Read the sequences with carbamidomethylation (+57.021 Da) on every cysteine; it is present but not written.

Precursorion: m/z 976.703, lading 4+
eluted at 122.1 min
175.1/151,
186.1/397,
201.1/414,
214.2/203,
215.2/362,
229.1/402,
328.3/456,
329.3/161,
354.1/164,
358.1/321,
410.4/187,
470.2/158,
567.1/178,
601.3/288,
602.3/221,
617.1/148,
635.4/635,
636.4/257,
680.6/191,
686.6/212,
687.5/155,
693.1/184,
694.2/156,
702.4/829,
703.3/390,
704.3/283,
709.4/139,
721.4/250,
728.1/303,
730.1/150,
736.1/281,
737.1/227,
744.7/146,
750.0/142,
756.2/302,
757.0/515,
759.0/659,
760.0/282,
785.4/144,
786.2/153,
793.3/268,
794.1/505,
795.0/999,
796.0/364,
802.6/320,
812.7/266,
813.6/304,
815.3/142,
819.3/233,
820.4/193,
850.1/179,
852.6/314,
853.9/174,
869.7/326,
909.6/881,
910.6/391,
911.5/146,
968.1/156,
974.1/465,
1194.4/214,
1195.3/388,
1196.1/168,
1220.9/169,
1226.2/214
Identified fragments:
175.1 y1
201.1 a2
229.1 b2
358.1 b3
410.4 y6 2+
617.1 b10 2+
635.4 y10 2+
702.4 b12 2+
721.4 y12 2+
730.1 y18 3+
759.0 b13 2+
795.0 y13 2+
802.6 b14 2+
819.3 y6
852.6 y14 2+
909.6 y15 2+
974.1 y16 2+
1194.4 y20 2+ or b31-H2O 3+
1226.2 y31 3+
Plausible peptides:
1. VEEITM(+15.99)REEVGNISILQENDFGDFGMDDREIMR (confidence 99%)
Elemental formula: C163H259N45O60S3
Calculated monoisotopic mass: 3902.7761 Da
Explained intensity: 41%
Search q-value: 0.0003
Source protein: Double-strand-break repair protein rad21 homolog (Rad21, Q61550)
Residues: 140-172

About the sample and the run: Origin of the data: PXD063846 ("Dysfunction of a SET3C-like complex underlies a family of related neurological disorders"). Material from Mus musculus was analysed. The sample: material: cells; treatment: bait: wild-type EGFP-ANKRD11. Digestion was done with trypsin. Fragmentation method: HCD. Fragment tolerance: 0.5 m/z.